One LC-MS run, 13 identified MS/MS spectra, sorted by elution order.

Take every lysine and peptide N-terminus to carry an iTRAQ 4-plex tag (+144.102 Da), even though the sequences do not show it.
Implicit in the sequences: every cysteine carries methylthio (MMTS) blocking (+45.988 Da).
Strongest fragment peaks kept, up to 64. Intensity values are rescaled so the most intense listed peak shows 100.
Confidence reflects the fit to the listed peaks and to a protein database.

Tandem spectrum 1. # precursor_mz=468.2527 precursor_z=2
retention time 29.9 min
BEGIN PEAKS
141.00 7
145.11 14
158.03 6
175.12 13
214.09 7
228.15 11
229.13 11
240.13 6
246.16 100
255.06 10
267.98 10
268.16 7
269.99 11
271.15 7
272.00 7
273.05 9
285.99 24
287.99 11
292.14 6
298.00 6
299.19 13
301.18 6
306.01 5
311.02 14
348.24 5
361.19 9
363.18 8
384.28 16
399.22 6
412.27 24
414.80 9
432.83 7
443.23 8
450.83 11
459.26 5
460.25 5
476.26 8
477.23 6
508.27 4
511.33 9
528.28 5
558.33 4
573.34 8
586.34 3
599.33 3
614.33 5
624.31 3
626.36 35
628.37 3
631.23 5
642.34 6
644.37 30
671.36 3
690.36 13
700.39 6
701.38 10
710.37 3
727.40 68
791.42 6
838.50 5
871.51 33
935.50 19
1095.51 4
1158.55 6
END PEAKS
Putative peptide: M[+15.9949]AIVDAR
Estimated probability: 0.99
Chemical formula: C36[13C]3H70N11[15N]O12S
Explained intensity: 43%
Residues whose order the peaks leave open: none
Identified fragments: 145.11 [tag ion], 175.12 [y1], 229.13 [y2-NH3], 246.16 [y2], 292.14 [b1], 299.19 [b2-CH4SO], 361.19 [y3], 363.18 [b2], 399.22 [internal-AIVD], 412.27 [b3-CH4SO], 443.23 [y4-NH3], 460.25 [y4], 476.26 [b3], 511.33 [b4-CH4SO], 573.34 [y5], 626.36 [y6-H2O], 644.37 [y6], 690.36 [b5]

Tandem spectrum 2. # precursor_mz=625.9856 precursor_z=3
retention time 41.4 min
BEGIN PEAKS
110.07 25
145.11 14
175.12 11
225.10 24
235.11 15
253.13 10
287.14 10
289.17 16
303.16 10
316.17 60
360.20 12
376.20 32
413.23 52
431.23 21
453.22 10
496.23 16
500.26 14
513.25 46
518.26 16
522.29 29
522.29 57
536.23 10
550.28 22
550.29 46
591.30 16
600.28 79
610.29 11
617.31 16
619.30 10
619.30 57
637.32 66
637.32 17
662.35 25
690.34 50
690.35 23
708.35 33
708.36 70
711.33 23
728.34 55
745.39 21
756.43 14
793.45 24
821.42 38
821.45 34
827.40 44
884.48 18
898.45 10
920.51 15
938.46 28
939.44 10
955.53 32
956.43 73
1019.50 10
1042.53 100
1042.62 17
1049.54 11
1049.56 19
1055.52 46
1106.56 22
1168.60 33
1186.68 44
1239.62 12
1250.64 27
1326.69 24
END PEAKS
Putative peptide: GNPHSALVEVQSHSGGR
Estimated probability: 0.99
Chemical formula: C75[13C]3H126N27[15N]O26
Explained intensity: 56%
Residues whose order the peaks leave open: G1-N2
Identified fragments: 110.07 [imm H], 175.12 [y1], 225.10 [internal-HS], 289.17 [y3], 316.17 [b2], 376.20 [y4], 413.23 [b3], 496.23 [y5-NH3], 513.25 [y5], 522.29 [a4], 550.29 [b4], 600.28 [y6], 619.30 [b5-H2O], 637.32 [b5], 690.34 [b6-H2O], 708.36 [b6], 711.33 [y7-NH3], 728.34 [y7], 821.45 [b7], 827.40 [y8], 920.51 [b8], 938.46 [y9-H2O], 939.44 [y9-NH3], 1049.54 [b9], 1055.52 [y10], 1168.60 [y11], 1239.62 [y12], 1326.69 [y13]

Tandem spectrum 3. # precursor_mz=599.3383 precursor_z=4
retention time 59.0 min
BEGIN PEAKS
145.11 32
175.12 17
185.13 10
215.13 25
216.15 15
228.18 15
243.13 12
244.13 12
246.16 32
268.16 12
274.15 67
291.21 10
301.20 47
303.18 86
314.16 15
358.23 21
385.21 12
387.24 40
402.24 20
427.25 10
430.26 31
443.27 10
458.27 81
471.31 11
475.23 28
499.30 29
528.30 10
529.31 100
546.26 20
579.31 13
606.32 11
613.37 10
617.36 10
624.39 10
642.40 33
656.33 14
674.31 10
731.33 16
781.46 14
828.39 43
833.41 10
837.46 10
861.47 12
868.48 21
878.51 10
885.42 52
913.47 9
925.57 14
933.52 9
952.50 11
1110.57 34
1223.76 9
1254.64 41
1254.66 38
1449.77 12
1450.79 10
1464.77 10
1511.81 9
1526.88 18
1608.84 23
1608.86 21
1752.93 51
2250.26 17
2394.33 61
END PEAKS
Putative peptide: EIAALPEKPKGPGQAGDAGR
Estimated probability: 0.99
Chemical formula: C96[13C]9H176N29[15N]3O31
Explained intensity: 57%
Residues whose order the peaks leave open: P6-E7, P12-G13, G16-D17, A18-G19
Identified fragments: 175.12 [y1], 185.13 [internal-IA], 246.16 [a1], 274.15 [b1], 303.18 [y3], 387.24 [b2], 402.24 [internal-EK], 458.27 [b3], 475.23 [y5], 529.31 [b4], 546.26 [y6], 579.31 [y11 2+], 624.39 [b5-H2O], 642.40 [b5], 674.31 [y7], 828.39 [y9], 868.48 [b7], 885.42 [y10], 925.57 [internal-PEKPKG], 933.52 [y16 2+], 1254.66 [y12], 1526.88 [y13], 1752.93 [y15], 2394.33 [precursor]

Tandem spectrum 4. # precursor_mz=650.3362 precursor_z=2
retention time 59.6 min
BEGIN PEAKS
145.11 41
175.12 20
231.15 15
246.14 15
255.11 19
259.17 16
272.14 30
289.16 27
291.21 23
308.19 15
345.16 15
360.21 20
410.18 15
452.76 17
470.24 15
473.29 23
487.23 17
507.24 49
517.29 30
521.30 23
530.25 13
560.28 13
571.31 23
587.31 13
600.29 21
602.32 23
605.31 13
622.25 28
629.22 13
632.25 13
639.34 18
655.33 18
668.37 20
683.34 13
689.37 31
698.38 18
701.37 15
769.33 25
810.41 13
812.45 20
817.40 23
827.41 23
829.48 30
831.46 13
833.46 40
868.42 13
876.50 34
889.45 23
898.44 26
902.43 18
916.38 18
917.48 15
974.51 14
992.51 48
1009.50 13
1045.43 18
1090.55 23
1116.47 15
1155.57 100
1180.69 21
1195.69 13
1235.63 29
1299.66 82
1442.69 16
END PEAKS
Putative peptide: YYQVEAINR
Estimated probability: 0.99
Chemical formula: C56[13C]3H90N15[15N]O17
Explained intensity: 17%
Residues whose order the peaks leave open: Y2-V4, N8-R9
Identified fragments: 272.14 [y2-NH3], 289.16 [y2], 473.29 [y4], 571.31 [a3], 602.32 [y5], 698.38 [b4], 827.41 [b5], 898.44 [b6], 974.51 [y8-H2O], 992.51 [y8]

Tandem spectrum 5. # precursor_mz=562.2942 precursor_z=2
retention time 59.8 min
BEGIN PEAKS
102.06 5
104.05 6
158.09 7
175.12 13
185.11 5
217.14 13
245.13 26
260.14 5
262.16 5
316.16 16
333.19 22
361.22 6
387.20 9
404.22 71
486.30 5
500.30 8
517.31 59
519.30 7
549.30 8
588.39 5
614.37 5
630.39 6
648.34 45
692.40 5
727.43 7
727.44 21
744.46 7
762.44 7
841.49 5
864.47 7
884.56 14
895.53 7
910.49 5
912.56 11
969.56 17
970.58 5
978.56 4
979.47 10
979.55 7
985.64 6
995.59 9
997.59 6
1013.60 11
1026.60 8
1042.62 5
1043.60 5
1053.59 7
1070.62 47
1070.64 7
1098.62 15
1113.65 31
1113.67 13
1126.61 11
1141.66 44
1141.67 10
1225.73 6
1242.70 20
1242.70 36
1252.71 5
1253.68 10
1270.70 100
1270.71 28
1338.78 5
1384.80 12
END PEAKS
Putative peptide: DAFAVDVSR
Estimated probability: 0.90
Chemical formula: C46[13C]3H78N13[15N]O16
Explained intensity: 12%
Residues whose order the peaks leave open: A2-V5
Identified fragments: 158.09 [y1-NH3], 175.12 [y1], 245.13 [y2-NH3], 260.14 [b1], 262.16 [y2], 361.22 [y3], 648.34 [b5], 864.47 [y8]

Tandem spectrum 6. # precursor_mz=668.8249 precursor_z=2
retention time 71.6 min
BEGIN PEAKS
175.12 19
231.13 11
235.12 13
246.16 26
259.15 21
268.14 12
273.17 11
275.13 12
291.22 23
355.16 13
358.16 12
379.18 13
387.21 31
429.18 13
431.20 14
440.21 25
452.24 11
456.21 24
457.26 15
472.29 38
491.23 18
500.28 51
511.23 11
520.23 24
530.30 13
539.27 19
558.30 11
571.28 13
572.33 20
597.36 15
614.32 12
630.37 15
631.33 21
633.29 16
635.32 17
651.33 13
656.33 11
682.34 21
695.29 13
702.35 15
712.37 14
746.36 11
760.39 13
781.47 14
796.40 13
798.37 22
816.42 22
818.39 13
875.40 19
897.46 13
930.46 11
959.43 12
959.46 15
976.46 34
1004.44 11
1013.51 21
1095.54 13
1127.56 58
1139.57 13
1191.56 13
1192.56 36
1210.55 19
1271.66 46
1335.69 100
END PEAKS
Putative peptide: PTYEYVCK
Estimated probability: 0.90
Chemical formula: C55[13C]6H93N11[15N]2O16S2
Explained intensity: 13%
Residues whose order the peaks leave open: P1-E4
Identified fragments: 291.22 [y1], 440.21 [y2], 539.27 [y3], 635.32 [b4], 702.35 [y4], 798.37 [b5], 897.46 [b6], 976.46 [y6-H2O]

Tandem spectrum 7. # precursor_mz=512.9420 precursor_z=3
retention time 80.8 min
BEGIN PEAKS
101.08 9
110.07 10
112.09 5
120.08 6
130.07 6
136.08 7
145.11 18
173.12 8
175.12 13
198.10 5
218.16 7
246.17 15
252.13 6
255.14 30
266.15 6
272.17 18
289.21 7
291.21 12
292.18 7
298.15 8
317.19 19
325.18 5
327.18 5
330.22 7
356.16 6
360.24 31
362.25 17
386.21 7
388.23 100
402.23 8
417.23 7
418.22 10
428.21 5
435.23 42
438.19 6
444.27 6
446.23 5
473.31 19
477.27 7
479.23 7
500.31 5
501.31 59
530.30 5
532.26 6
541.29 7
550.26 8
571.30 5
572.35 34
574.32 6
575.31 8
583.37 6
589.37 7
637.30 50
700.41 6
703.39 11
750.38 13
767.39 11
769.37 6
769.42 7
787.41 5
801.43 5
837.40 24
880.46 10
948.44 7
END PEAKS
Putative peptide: TAALAQSLSDYPR
Estimated probability: 0.99
Chemical formula: C64[13C]3H109N18[15N]O22
Explained intensity: 62%
Residues whose order the peaks leave open: T1-A2
Identified fragments: 136.08 [imm Y], 145.11 [tag ion], 175.12 [y1], 218.16 [a1], 255.14 [y2-NH3], 272.17 [y2], 317.19 [b2], 360.24 [a3], 388.23 [b3], 417.23 [y3-H2O], 418.22 [y3-NH3], 435.23 [y3], 501.31 [b4], 532.26 [y4-H2O], 550.26 [y4], 572.35 [b5], 637.30 [y5], 700.41 [b6], 750.38 [y6], 769.42 [b7-H2O], 837.40 [y7], 948.44 [y8-NH3]

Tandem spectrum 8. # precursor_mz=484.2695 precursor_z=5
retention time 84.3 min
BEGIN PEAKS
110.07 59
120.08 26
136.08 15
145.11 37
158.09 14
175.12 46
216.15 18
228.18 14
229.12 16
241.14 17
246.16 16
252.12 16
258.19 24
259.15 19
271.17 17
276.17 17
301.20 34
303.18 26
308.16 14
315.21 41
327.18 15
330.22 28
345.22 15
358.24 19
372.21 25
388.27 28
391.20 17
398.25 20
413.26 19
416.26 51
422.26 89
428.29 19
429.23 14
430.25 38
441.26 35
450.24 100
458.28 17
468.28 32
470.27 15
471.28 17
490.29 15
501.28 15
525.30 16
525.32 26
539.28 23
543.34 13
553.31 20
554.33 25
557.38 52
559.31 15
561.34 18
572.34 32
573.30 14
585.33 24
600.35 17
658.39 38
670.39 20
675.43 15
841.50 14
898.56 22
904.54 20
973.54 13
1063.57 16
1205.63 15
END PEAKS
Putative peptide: TGFPMQGKLPEREPATLTR
Estimated probability: 0.99
Chemical formula: C101[13C]6H177N29[15N]2O30S
Explained intensity: 30%
Residues whose order the peaks leave open: P4-L9, P10-E13, T16-L17
Identified fragments: 120.08 [imm F], 145.11 [tag ion], 158.09 [y1-NH3], 175.12 [y1], 246.16 [b1], 276.17 [y2], 303.18 [b2], 422.26 [a3], 450.24 [b3], 490.29 [y4], 559.31 [b8-H2O 2+], 561.34 [y5], 585.33 [y10 2+], 658.39 [y6]

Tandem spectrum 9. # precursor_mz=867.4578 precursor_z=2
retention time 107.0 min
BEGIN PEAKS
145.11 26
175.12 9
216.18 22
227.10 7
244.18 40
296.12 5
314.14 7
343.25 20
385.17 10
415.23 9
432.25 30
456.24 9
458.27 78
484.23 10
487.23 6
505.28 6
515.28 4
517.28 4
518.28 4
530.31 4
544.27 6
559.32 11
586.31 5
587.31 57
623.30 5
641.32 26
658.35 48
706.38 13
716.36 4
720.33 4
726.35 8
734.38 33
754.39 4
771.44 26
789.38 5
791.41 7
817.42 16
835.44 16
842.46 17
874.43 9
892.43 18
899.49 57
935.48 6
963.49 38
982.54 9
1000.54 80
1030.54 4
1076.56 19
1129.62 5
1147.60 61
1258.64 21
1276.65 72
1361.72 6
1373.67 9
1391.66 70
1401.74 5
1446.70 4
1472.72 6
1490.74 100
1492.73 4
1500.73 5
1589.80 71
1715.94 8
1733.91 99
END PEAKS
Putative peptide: VVDEFTGALPESAVR
Estimated probability: 0.99
Chemical formula: C74[13C]3H124N19[15N]O25
Explained intensity: 83%
Residues whose order the peaks leave open: P10-E11, S12-V14
Identified fragments: 145.11 [tag ion], 175.12 [y1], 216.18 [a1], 227.10 [internal-PE], 244.18 [b1], 343.25 [b2], 385.17 [internal-PESA], 415.23 [y4-NH3], 432.25 [y4], 458.27 [b3], 544.27 [y5-NH3], 559.32 [a4], 587.31 [b4], 641.32 [y6-NH3], 658.35 [y6], 706.38 [a5], 734.38 [b5], 771.44 [y7], 817.42 [b6-H2O], 835.44 [b6], 842.46 [y8], 874.43 [b7-H2O], 899.49 [y9], 963.49 [b8], 982.54 [y10-H2O], 1000.54 [y10], 1076.56 [b9], 1129.62 [y11-H2O], 1147.60 [y11], 1258.64 [y12-H2O], 1276.65 [y12], 1373.67 [y13-H2O], 1391.66 [y13], 1472.72 [y14-H2O], 1490.74 [y14], 1733.91 [precursor]

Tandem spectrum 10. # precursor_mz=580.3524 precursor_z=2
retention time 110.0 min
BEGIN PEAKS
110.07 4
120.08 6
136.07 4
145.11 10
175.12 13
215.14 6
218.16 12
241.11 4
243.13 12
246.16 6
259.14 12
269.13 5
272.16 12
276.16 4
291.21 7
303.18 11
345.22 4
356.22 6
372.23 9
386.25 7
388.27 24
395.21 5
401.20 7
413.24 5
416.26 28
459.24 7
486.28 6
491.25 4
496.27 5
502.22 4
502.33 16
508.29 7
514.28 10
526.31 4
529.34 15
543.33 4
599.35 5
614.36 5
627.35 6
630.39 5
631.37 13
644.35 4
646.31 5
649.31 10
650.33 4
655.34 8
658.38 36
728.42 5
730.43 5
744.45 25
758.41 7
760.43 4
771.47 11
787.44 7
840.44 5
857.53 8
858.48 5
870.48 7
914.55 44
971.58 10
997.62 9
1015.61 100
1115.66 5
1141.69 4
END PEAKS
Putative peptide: TGIIEILTR
Estimated probability: 0.99
Chemical formula: C49[13C]3H94N13[15N]O15
Explained intensity: 48%
Residues whose order the peaks leave open: none
Identified fragments: 145.11 [tag ion], 175.12 [y1], 215.14 [internal-LT], 218.16 [a1], 243.13 [internal-IE], 246.16 [b1], 259.14 [y2-NH3], 276.16 [y2], 303.18 [b2], 372.23 [y3-NH3], 388.27 [a3], 416.26 [b3], 502.33 [y4], 529.34 [b4], 630.39 [a5], 631.37 [y5], 658.38 [b5], 744.45 [y6], 771.47 [b6], 857.53 [y7], 914.55 [y8]

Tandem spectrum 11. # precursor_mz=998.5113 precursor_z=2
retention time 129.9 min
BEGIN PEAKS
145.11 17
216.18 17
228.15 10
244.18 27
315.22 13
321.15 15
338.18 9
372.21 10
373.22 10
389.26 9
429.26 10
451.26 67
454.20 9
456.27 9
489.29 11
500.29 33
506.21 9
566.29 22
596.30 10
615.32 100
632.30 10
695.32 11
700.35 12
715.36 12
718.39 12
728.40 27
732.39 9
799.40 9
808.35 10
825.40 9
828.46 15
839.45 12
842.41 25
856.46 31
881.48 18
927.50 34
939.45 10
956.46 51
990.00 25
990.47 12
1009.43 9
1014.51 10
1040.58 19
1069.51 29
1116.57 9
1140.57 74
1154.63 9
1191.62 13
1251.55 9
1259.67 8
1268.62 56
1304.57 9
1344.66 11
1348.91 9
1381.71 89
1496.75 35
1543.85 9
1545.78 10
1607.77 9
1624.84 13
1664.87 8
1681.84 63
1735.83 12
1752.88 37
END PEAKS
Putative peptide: VAGQDLQALNFEDLYR
Estimated probability: 0.99
Chemical formula: C86[13C]3H138N23[15N]O28
Explained intensity: 69%
Residues whose order the peaks leave open: G3-Q4, F11-E12, Y15-R16
Identified fragments: 145.11 [tag ion], 244.18 [b1], 315.22 [b2], 321.15 [y2-NH3], 338.18 [y2], 451.26 [y3], 500.29 [b4], 566.29 [y4], 615.32 [b5], 728.40 [b6], 839.45 [b7-NH3], 842.41 [y6], 856.46 [b7], 927.50 [b8], 956.46 [y7], 990.00 [precursor-NH3 2+], 1040.58 [b9], 1140.57 [y9], 1154.63 [b10], 1268.62 [y10], 1381.71 [y11], 1496.75 [y12], 1545.78 [b13], 1607.77 [y13-NH3], 1681.84 [y14], 1735.83 [y15-NH3], 1752.88 [y15]

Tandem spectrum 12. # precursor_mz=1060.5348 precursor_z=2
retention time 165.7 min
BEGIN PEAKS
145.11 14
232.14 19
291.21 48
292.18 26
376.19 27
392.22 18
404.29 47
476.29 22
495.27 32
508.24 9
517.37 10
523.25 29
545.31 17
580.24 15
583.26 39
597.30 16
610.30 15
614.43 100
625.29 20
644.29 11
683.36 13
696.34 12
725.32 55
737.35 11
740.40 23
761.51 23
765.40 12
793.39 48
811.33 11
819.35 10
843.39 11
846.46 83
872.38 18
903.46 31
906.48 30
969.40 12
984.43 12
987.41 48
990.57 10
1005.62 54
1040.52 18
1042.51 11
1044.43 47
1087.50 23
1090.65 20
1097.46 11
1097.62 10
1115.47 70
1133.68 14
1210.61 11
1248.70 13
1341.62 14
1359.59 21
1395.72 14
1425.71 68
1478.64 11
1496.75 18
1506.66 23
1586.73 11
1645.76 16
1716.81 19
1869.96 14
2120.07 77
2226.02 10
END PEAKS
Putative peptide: SSGFSDFDGAPFFPLLK
Estimated probability: 0.99
Chemical formula: C96[13C]6H146N20[15N]2O27
Explained intensity: 52%
Residues whose order the peaks leave open: S2-G3, P11-F12
Identified fragments: 145.11 [tag ion], 232.14 [b1], 291.21 [y1], 376.19 [b3], 404.29 [y2], 495.27 [a4], 517.37 [y3], 523.25 [b4], 610.30 [b5], 614.43 [y4], 725.32 [b6], 761.51 [y5], 872.38 [b7], 969.40 [b8-H2O], 987.41 [b8], 1005.62 [y7], 1044.43 [b9], 1097.46 [b10-H2O], 1115.47 [b10], 1133.68 [y9], 1248.70 [y10], 1359.59 [b12], 1506.66 [b13], 1716.81 [b15], 2120.07 [precursor]
Probably co-isolated: FIACAPGFYDPVLYAAGR, charge 2, m/z 1061.03; its peaks: 476.29 [b3], 625.29 [b4], 1425.71 [y13], 1496.75 [y14]

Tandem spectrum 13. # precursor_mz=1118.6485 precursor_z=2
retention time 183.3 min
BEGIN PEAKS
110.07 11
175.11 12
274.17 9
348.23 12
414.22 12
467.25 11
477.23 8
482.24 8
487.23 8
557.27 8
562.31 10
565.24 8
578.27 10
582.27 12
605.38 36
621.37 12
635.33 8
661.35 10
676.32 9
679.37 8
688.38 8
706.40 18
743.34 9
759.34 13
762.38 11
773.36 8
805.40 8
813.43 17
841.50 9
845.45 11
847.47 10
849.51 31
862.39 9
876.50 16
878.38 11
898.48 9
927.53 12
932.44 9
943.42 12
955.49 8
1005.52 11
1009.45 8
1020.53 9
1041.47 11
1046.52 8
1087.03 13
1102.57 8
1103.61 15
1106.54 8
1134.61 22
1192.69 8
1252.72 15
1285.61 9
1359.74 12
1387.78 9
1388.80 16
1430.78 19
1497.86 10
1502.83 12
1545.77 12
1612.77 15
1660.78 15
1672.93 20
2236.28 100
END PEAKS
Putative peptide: FKGLDLGDIIGVDGILFR
Estimated probability: 0.90
Chemical formula: C99[13C]6H170N24[15N]2O27
Explained intensity: 13%
Residues whose order the peaks leave open: F1-K2, G3-L4, L6-I10, G11-D13, G14-R18
Identified fragments: 605.38 [y5], 849.51 [b5], 876.50 [y8], 1502.83 [y14], 1672.93 [y16]

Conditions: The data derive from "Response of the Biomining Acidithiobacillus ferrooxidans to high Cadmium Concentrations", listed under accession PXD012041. Sample: Acidithiobacillus ferrooxidans ATCC 53993. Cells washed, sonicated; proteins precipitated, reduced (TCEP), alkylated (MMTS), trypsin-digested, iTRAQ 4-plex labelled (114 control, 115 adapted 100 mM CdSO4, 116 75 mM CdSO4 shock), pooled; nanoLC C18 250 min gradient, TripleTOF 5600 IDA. The sample: strain: ATCC 53993; material: cells; itraq mix: control (114), adapted to 100 mM CdSO4 (115), 60 min shock in 75 mM CdSO4 (116). The peptides result from digestion with trypsin. For these measurements the instrument was TripleTOF 5600.